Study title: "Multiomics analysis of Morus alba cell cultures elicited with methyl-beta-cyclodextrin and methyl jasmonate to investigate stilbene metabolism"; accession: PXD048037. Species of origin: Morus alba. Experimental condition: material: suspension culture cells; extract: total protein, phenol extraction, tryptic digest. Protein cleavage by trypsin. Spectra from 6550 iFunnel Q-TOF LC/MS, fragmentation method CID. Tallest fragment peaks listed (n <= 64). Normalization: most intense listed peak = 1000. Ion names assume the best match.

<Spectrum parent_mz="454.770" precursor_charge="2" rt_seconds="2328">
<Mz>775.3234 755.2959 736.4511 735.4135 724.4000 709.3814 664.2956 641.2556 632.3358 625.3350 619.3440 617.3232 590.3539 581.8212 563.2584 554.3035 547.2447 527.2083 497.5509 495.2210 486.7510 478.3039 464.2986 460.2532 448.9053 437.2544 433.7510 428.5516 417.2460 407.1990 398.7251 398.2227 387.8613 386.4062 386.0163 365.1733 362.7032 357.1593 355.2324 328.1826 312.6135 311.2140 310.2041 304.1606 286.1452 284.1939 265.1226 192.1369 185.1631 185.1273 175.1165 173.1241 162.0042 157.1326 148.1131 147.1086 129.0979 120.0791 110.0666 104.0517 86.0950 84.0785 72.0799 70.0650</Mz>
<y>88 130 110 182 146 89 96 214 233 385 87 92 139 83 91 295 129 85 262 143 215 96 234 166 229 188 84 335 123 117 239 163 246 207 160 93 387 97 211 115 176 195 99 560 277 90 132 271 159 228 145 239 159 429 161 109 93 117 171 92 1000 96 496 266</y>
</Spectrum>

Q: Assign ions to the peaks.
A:
175.12 → y1 +R
304.16 → y2 +E
417.25 → y3 +L
554.30 → y4 +H
625.34 → y5 +A
724.40 → y6 +V
362.70 → y6²⁺
398.22 → y7²⁺ +A
185.13 → b2 +LA
284.19 → b3 +V
355.23 → b4 +A
286.15 → y2-H2O
157.13 → a2
72.08 → V immonium
86.10 → L/I immonium

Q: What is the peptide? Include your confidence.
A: LAVAHLER
Conf.: 99%

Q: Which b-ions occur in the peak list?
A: b2, b3 and b4.

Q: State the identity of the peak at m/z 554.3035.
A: What appears at m/z 554.3035 is y4, namely the last 4 residues (HLER), charge 1+.

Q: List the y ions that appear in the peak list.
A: y1, y2, y3, y4, y5, y6 and y7.